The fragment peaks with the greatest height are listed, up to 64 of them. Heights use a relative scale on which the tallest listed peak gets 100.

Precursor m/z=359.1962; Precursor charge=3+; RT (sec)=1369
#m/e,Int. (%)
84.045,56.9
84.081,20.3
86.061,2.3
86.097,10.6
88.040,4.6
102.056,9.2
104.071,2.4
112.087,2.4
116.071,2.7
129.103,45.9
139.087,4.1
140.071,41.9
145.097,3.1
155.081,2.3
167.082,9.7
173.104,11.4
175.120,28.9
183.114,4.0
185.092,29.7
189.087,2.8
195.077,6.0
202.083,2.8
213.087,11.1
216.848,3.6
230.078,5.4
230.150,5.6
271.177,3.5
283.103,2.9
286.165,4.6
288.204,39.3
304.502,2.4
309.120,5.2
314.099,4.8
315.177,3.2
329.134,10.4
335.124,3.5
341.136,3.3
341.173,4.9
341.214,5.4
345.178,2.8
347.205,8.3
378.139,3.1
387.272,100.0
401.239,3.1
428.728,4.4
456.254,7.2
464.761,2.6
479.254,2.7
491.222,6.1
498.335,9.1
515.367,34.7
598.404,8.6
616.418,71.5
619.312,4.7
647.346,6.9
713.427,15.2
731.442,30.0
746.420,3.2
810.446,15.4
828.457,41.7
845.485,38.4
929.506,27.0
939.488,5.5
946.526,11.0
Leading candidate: ETNDTKVLR (0.99)
Mods: none | Formula: C44H78N14O17 | Theoretical neutral mass: 1074.5669 Da | Explained intensity: 67% | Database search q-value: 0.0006 | Protein's organism: Homo sapiens | Order not shown by the fragments: none
Interpreted peaks:
387.27 y3
616.42 y5
84.05 imm. E-H2O
828.46 y7-NH3
288.20 y2
845.49 y7
515.37 y4
731.44 y6
175.12 y1
929.51 y8-NH3
84.08 imm. K-NH3
713.43 y6-H2O
213.09 b2-H2O
946.53 y8
86.10 imm. L/I
102.06 a1
498.34 y4-NH3
598.40 y5-H2O
230.15 internal TK
230.08 internal ND
88.04 imm. D
271.18 y2-NH3
345.18 internal DTK
202.08 internal ND-CO
464.76 y8-H2O 2+
112.09 imm. R-NH3

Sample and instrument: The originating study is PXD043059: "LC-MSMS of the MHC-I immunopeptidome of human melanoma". Species of origin: Homo sapiens. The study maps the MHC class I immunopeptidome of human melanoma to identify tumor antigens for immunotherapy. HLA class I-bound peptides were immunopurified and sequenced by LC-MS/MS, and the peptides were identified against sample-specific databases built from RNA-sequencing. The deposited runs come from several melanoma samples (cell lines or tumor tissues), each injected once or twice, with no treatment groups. Sample details: extract: MHC class I immunoprecipitated peptides. Prep note: protease digestion skipped. Note that the instrument was orbitrap.